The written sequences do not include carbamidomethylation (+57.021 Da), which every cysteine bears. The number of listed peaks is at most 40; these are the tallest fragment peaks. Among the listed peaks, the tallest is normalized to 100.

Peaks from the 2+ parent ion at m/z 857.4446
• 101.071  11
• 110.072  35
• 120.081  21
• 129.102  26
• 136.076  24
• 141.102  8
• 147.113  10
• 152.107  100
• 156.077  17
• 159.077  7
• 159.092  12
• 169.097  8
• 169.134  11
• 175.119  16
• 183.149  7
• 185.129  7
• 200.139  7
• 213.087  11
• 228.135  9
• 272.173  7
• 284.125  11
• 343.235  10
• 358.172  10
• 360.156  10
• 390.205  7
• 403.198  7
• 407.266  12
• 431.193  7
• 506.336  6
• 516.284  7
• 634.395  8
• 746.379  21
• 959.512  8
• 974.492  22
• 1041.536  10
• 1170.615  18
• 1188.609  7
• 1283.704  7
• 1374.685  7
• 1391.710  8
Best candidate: APDFLK[Crotonyl]DIGGLETNR
Conf.: very strong, 99%
PTMs: crotonylation on K6; Molecular formula: C76H120N20O25; Mass error: +0.8 ppm; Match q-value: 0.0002; Protein match: Type II NADH:quinone oxidoreductase (ndh, P00393); Location: 278-292; Organism: Escherichia coli
Interpreted peaks:
120.08: imm(F)
141.10: a2
169.10: b2
175.12: y1
228.14: int IGG
284.13: b3
360.16: int PDF
403.20: a4
431.19: b4
746.38: y7
974.49: y9
1170.62: y10
1283.70: y11

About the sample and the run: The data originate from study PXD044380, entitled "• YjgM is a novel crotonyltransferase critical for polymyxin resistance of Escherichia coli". In terms of species, the sample is from Escherichia coli. Conditions of this sample: material: whole-cell protein; genotype: wild type; extract: crotonyl-lysine peptide enrichment. Peptides were produced with trypsin as the protease. Data were collected with HCD fragmentation on Q Exactive.